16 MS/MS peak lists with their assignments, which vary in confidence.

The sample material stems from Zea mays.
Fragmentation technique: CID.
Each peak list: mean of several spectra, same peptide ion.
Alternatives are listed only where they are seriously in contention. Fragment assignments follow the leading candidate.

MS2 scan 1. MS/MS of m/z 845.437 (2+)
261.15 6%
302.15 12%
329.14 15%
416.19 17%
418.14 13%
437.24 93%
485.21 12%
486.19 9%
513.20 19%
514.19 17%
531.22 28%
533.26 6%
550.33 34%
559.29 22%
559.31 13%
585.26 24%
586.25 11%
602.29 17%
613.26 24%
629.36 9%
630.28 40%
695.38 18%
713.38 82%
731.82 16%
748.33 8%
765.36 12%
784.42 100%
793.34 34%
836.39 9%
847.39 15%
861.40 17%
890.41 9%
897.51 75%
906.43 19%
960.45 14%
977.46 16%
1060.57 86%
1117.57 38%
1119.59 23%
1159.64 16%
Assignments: b3 = 302.15; int. NDV = 329.14; b4 = 416.19; int. GMND = 418.14; y4 = 437.24; b5-H2O = 513.20; b5-NH3 = 514.19; b5 = 531.22; y5 = 550.33; a6 = 602.29; b6-NH3 = 613.26; b6 = 630.28; y6 = 713.38; a7 = 765.36; y7 = 784.42; b7 = 793.34; y8 = 897.51; b8 = 906.43; b9-NH3 = 960.45; b9 = 977.46; y9 = 1060.57; y10 = 1159.64
Candidate: LGMNDVYLAYLPLAH, 99%
PTMs: none

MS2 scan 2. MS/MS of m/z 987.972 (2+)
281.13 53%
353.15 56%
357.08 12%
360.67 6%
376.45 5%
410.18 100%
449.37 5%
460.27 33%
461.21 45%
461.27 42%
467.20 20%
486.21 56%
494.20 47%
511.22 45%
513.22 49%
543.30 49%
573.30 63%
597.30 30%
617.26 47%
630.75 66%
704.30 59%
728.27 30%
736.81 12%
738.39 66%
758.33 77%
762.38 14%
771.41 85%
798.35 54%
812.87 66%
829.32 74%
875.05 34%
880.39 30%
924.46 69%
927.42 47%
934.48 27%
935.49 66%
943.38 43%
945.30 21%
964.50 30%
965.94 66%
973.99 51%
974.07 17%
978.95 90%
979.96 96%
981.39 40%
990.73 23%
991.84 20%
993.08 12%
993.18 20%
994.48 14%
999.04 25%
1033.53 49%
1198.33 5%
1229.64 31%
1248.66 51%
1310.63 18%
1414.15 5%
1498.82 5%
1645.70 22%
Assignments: b3 = 353.15; b4 = 410.18; y4 = 460.27; b5-NH3 = 494.20; b5 = 511.22; b12^2+ = 630.75; b7 = 728.27; b15^2+ = 758.33; b8 = 829.32; parent-H2O^2+ = 978.95; y10 = 1033.53; y12-H2O = 1229.64
Candidate: NTHGTGC[Carbamidomethyl]TLASC[Carbamidomethyl]IAAELAK, 90%
PTMs: carbamidomethylation on C7 and carbamidomethylation on C12

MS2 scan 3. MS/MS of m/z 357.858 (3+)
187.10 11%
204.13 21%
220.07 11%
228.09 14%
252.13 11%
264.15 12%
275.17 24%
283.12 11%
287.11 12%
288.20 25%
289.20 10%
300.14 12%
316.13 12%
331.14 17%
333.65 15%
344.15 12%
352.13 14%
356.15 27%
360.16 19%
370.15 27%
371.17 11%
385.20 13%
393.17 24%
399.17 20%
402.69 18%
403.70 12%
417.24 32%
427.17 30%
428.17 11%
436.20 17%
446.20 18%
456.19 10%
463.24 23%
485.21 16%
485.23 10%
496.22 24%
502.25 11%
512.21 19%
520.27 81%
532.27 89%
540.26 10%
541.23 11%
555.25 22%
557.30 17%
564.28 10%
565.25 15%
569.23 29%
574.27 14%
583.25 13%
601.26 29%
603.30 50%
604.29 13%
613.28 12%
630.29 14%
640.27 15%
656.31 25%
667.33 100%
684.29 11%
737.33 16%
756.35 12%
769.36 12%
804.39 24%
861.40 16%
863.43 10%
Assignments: y2-NH3 = 187.10; y2 = 204.13; y6-NH3^2+ = 252.13; y3 = 275.17; int. FGST = 393.17; int. GHFG = 399.17; y8^2+ = 402.69; y5-NH3 = 446.20; y5 = 463.24; int. PGHFG = 496.22; y6-H2O = 502.25; y6 = 520.27; int. PGHFGS = 583.25; y7 = 667.33; y8 = 804.39; y9 = 861.40
Candidate: LPGHFGSTAGK, 99%
PTMs: none

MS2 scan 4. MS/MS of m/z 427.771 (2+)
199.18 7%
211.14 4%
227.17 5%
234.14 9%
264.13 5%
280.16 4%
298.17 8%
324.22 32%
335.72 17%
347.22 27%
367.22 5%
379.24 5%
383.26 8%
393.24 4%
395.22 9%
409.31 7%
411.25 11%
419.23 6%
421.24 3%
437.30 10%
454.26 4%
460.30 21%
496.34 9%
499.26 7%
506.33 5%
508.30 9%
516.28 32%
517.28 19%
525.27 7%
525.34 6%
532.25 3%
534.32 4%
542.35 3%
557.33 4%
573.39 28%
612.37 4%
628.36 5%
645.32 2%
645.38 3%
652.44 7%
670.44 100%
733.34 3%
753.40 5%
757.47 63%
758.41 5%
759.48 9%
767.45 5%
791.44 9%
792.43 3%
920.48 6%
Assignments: int. LL-CO = 199.18; int. PL = 211.14; int. LL = 227.17; y2 = 234.14; b3-H2O = 264.13; int. SPL-H2O = 280.16; int. SPL = 298.17; int. PLL = 324.22; y6^2+ = 335.72; y3 = 347.22; y7^2+ = 379.24; b4 = 395.22; int. SPLL = 411.25; int. PLLL = 437.30; y4 = 460.30; b5 = 508.30; y5 = 573.39; y6 = 670.44; y7 = 757.47
Candidate: PSPLLLSK, 99%
PTMs: none

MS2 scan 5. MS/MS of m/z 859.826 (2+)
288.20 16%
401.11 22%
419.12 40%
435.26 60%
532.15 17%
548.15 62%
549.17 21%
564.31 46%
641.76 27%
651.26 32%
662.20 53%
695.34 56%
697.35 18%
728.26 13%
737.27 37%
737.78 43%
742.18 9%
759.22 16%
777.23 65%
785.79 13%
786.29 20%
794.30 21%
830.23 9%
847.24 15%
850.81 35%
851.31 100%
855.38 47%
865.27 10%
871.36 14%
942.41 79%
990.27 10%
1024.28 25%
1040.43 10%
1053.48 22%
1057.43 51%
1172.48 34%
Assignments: y2 = 288.20; b4-NH3 = 401.11; y3 = 435.26; y4 = 564.31; y10^2+ = 651.26; b6 = 662.20; y5 = 695.34; y12-H2O^2+ = 728.26; y12^2+ = 737.27; y12^2+ iso1 = 737.78; b7-H2O = 759.22; b7 = 777.23; y13-NH3^2+ = 785.79; y13-NH3^2+ iso1 = 786.29; y13^2+ = 794.30; b8-NH3 = 847.24; parent-H2O^2+ = 850.81; parent-NH3^2+ = 851.31; y6 = 855.38; y7 = 942.41; b9 = 1024.28; y8 = 1057.43
Candidate: MNGDEN[Deamidated]DSC[Carbamidomethyl]MEFLR, 50% or MN[Deamidated]GDENDSC[Carbamidomethyl]MEFLR, 50%
Same sequence; the site is what is uncertain.

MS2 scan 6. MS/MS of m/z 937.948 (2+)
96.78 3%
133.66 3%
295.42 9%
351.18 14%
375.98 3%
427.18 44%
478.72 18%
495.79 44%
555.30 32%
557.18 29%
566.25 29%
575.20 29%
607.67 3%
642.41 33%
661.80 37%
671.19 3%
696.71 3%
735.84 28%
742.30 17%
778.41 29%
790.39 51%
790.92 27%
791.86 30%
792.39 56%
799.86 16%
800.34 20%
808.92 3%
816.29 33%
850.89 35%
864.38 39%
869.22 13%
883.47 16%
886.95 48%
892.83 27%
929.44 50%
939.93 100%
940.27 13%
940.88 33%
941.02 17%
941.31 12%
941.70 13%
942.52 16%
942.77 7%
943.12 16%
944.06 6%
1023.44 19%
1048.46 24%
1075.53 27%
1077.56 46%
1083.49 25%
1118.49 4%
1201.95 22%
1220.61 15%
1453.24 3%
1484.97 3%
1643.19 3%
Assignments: y5 = 566.25; b6 = 792.39; y7 = 800.34; parent-NH3^2+ = 929.44; b9 = 1075.53; y10 = 1083.49
Candidate: LTEEYRPSVPHC[Carbamidomethyl]GAMK, 60%

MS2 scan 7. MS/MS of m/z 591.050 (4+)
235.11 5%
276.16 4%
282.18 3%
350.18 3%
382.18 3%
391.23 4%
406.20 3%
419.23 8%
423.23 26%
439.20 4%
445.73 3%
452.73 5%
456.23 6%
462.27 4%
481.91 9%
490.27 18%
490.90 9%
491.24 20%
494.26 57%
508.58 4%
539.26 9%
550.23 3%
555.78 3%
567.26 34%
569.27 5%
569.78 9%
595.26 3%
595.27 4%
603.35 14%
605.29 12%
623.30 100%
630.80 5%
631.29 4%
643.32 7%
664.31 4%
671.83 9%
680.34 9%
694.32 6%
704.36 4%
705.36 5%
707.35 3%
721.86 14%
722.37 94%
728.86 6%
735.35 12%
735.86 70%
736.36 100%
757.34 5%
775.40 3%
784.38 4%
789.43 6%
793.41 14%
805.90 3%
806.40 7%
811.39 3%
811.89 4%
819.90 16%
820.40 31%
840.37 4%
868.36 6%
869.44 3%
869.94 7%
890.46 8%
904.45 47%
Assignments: int. PH = 235.11; y2 = 276.16; b3 = 282.18; int. PHF = 382.18; a4 = 391.23; y3-NH3 = 406.20; b4 = 419.23; y3 = 423.23; int. PHFG = 439.20; y8^2+ = 445.73; b8^2+ = 452.73; a5 = 462.27; b5 = 490.27; b13^3+ = 491.24; y4 = 494.26; b10^2+ = 569.78; b6 = 603.35; y5-H2O = 605.29; y5 = 623.30; b11^2+ = 643.32; b12^2+ = 671.83; y6-H2O = 704.36; y6 = 722.37; b13^2+ = 736.36; y7-H2O = 775.40; b7 = 789.43; y7 = 793.41; b15-H2O^2+ = 811.39; b15-NH3^2+ = 811.89; b15^2+ = 820.40; b16^2+ = 869.94; y8 = 890.46; b8 = 904.45
Candidate: PIAHAIWDPHFGQ[Deamidated]PAVEAFTR, 99%
PTMs: deamidation on Q13 | Organism: Zea mays

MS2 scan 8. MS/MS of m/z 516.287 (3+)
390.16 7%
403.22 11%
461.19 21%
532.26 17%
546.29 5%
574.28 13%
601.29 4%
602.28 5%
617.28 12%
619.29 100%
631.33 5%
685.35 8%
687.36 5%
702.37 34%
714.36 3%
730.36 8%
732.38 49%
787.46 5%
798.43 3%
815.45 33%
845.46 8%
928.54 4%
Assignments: int. PYE = 390.16; y3 = 403.22; int. PYEA = 461.19; y4 = 532.26; int. PYEAI = 574.28; y5-H2O = 601.29; y5-NH3 = 602.28; y5 = 619.29; b5 = 631.33; b6-NH3 = 685.35; int. PYEAII = 687.36; b6 = 702.37; y6-H2O = 714.36; y6 = 732.38; a7 = 787.46; b7-NH3 = 798.43; b7 = 815.45; y7 = 845.46; b8 = 928.54
Candidate: LKPYEAIISEVER, 99%
PTMs: none

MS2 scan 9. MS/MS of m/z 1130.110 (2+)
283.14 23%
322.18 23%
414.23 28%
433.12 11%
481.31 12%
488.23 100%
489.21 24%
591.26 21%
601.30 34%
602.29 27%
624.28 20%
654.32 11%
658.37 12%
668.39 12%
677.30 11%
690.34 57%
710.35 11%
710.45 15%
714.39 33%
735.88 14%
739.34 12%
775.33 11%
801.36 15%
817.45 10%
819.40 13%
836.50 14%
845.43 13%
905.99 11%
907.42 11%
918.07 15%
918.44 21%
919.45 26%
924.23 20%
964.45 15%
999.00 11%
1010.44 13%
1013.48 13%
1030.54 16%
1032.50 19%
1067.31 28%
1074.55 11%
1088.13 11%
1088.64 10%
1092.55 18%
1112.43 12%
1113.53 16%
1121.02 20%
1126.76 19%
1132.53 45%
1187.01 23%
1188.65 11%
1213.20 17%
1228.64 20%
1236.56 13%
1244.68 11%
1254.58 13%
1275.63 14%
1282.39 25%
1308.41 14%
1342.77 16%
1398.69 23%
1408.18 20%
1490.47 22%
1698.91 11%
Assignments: b5 = 414.23; y4 = 488.23; y5 = 601.30; b7 = 690.34; y6 = 714.39; b8-H2O = 801.36; b9 = 918.44; y15 = 1698.91
Candidate: LSGGVFEEVIVTNSILLPEDK, 90%
PTMs: none

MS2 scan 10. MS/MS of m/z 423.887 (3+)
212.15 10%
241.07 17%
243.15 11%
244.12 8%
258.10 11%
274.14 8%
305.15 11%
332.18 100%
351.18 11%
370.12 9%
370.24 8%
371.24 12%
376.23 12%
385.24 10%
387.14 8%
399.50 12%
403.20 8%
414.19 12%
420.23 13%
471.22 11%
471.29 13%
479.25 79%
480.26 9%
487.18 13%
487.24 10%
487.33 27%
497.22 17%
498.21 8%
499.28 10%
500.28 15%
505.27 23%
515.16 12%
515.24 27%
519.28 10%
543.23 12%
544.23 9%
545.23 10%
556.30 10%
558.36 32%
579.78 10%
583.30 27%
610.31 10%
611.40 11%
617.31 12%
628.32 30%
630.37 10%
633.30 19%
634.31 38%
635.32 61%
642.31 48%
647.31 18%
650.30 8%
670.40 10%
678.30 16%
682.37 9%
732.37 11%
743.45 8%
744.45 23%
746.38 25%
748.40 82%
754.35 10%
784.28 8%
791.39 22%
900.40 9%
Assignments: y4 = 332.18; b3 = 370.24; int. QEE = 387.14; a4 = 471.29; y5 = 479.25; y5 iso1 = 480.26; b4 = 499.28; int. KQEE = 515.24; b5-H2O = 610.31; b5 = 628.32; parent^2+ = 635.32; y6 = 642.31; b6 = 791.39; y8 = 900.40
Candidate: LKQEEYFGGAK, 99%
PTMs: none

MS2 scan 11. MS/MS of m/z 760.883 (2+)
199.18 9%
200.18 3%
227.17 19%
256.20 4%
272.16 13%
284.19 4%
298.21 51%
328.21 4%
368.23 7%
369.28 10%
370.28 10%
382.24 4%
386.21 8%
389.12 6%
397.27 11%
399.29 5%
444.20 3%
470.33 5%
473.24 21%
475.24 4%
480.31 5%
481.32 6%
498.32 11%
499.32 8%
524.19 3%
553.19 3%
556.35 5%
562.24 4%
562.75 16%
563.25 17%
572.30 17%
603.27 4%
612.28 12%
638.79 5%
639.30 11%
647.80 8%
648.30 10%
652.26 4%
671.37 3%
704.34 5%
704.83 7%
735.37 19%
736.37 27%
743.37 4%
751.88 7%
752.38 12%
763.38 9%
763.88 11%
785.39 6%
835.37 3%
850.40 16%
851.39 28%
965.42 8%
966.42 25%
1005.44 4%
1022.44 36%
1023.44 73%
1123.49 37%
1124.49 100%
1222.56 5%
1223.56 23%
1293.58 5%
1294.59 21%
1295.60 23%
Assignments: a2 = 199.18; a2 iso1 = 200.18; b2 = 227.17; int. AVT = 272.16; b3 = 298.21; b4 = 397.27; b5-H2O = 480.31; b5 = 498.32; y10^2+ = 562.75; y10^2+ iso1 = 563.25; y11-H2O^2+ = 603.27; y11^2+ = 612.28; y12-H2O^2+ = 638.79; y12-NH3^2+ = 639.30; y12^2+ = 647.80; y12^2+ iso1 = 648.30; y13^2+ = 704.34; y13^2+ iso1 = 704.83; y6 = 736.37; parent-H2O^2+ = 751.88; parent-NH3^2+ = 752.38; b8 = 785.39; y7 = 851.39; y8 = 966.42; y9-H2O = 1005.44; y9 = 1023.44; y10 = 1124.49; y11 = 1223.56; y12 = 1294.59; y12 iso1 = 1295.60
Candidate: LLAVTGDDYVSN[Deamidated]PR, 99%
PTMs: deamidation on N12

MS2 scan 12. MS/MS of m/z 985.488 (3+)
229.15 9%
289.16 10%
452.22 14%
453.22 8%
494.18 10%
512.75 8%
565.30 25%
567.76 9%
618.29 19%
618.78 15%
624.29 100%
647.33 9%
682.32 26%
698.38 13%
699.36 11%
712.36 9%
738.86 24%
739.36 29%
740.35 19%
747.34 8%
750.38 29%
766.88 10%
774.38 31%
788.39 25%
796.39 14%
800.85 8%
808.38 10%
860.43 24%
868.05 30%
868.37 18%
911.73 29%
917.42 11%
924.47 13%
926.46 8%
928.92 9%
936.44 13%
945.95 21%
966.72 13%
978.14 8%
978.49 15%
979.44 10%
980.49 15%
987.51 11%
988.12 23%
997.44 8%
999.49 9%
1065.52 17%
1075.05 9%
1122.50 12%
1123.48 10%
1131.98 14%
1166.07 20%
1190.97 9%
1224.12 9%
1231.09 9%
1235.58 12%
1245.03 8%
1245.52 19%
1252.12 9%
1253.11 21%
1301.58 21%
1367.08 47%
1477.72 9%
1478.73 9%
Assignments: y2 = 289.16; y3 = 452.22; y3 iso1 = 453.22; b5-NH3 = 494.18; y4 = 565.30; b6 = 624.29; y6 = 750.38; y14^2+ = 796.39; b8 = 808.38; y15^2+ = 860.43; b9 = 936.44; y8 = 978.49; y9 = 1065.52; b11 = 1122.50; y21^2+ = 1166.07; b12 = 1235.58; parent^2+ = 1477.72; y13 = 1478.73
Candidate: PNPSDLPSQDAIQIAN[Deamidated]NISDLGQIYNR, 55% or PNPSDLPSQDAIQIANN[Deamidated]ISDLGQIYNR, 40%
Same sequence; the site is what is uncertain.

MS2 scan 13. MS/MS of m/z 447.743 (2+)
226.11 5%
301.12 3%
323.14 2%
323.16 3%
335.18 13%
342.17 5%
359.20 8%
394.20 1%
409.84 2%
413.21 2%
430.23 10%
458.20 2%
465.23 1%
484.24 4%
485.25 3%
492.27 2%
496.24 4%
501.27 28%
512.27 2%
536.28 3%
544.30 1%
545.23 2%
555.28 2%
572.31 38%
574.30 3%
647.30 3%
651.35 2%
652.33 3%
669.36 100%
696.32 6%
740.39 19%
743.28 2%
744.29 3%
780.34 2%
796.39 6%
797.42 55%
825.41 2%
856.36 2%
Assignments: b3 = 226.11; b4 = 323.16; y7^2+ = 335.18; y3-NH3 = 342.17; y3 = 359.20; b5 = 394.20; y4-NH3 = 413.21; y4 = 430.23; b6 = 465.23; y5-NH3 = 484.24; y5 = 501.27; b7 = 536.28; y6-NH3 = 555.28; y6 = 572.31; y7-H2O = 651.35; y7-NH3 = 652.33; y7 = 669.36; y8 = 740.39; y9 = 797.42
Candidate: PGAPAAAPSR, 99%
PTMs: none

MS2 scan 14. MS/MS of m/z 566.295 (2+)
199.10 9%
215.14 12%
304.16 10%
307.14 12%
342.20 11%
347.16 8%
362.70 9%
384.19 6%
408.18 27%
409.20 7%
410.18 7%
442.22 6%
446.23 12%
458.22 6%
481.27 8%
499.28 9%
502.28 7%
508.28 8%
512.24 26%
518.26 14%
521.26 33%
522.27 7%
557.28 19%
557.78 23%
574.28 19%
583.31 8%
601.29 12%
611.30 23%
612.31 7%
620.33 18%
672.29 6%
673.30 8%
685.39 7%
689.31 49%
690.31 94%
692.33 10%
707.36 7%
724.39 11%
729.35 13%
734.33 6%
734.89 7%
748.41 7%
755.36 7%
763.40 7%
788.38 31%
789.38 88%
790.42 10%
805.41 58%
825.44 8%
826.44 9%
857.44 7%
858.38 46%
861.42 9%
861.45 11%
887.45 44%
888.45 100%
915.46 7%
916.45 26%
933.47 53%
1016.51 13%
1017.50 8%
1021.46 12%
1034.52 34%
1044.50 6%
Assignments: b2 = 199.10; y2 = 307.14; b4 = 384.19; y3 = 408.18; y8-H2O^2+ = 458.22; b5 = 512.24; y4 = 521.26; y4 iso1 = 522.27; parent-H2O^2+ = 557.28; parent-NH3^2+ = 557.78; a6 = 583.31; b6 = 611.30; b6 iso1 = 612.31; y5 = 620.33; b7-NH3 = 707.36; b7 = 724.39; y6 = 748.41; y7-NH3 = 788.38; y7 = 805.41; b8 = 825.44; y8-H2O = 915.46; y8-NH3 = 916.45; y8 = 933.47; y9-H2O = 1016.51; y9-NH3 = 1017.50; y9 = 1034.52
Candidate: PTQGQVITC[Carbamidomethyl]K, 99%
PTMs: carbamidomethylation on C9 | Organism: Zea mays

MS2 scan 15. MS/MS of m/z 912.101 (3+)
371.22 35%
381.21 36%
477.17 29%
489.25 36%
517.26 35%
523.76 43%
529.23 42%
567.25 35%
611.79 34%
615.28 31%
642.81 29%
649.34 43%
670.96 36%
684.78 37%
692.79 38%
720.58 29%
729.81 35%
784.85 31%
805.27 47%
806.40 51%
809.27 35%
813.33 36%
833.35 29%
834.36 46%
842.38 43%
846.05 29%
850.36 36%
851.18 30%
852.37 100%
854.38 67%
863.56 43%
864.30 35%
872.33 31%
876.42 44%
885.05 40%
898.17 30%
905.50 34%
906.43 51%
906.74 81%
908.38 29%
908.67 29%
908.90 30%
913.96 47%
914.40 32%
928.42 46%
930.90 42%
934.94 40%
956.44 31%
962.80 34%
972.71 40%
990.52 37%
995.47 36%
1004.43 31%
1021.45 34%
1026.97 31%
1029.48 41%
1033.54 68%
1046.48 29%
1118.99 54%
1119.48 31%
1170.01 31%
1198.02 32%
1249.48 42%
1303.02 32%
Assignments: b4-H2O = 381.21; y9^2+ = 517.26; b12^2+ = 642.81; y7 = 806.40; b16-H2O^2+ = 842.38; y23^3+ = 846.05; parent-NH3^3+ = 906.43; b17^2+ = 908.38; y17-NH3^2+ = 928.42; b18-NH3^2+ = 956.44; y9 = 1033.54; y20^2+ = 1118.99; y20^2+ iso1 = 1119.48; b23-H2O^2+ = 1198.02
Candidate: PTSIVSYNHLGN[Deamidated]NDGMNLSAPQTFR, 25% or PTSIVSYN[Deamidated]HLGNNDGMNLSAPQTFR, 20% or PTSIVSYNHLGNN[Deamidated]DGMNLSAPQTFR, 10%
Same sequence; the site is what is uncertain.

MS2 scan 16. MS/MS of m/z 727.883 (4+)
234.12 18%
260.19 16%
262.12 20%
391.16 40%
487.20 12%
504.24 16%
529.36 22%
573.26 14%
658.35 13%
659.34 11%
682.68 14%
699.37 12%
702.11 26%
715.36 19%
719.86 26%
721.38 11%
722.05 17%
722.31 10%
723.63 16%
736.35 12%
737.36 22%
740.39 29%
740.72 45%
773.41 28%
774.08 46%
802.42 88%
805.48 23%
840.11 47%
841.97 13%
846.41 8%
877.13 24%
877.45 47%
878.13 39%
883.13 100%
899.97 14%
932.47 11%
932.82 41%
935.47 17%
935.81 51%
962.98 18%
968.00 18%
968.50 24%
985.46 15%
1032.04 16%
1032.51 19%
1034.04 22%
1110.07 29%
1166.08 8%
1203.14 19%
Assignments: a2 = 234.12; y2 = 260.19; b2 = 262.12; b3 = 391.16; b4-NH3 = 487.20; b4 = 504.24; y5 = 529.36; b5-H2O = 573.26; y24^4+ = 699.37; y18^3+ = 721.38; parent-NH3^4+ = 723.63; y19^3+ = 740.39; y19^3+ iso1 = 740.72; y20^3+ = 773.41; y21^3+ = 802.42; y22^3+ = 840.11; y14^2+ = 841.97; b8 = 846.41; y23^3+ = 883.13; y16^2+ = 968.00; y16^2+ iso1 = 968.50; y17^2+ = 1032.04; y19^2+ = 1110.07; y21^2+ = 1203.14
Candidate: NFELSVGVQHDWSYRPLVHDVLGLK, 90%
PTMs: none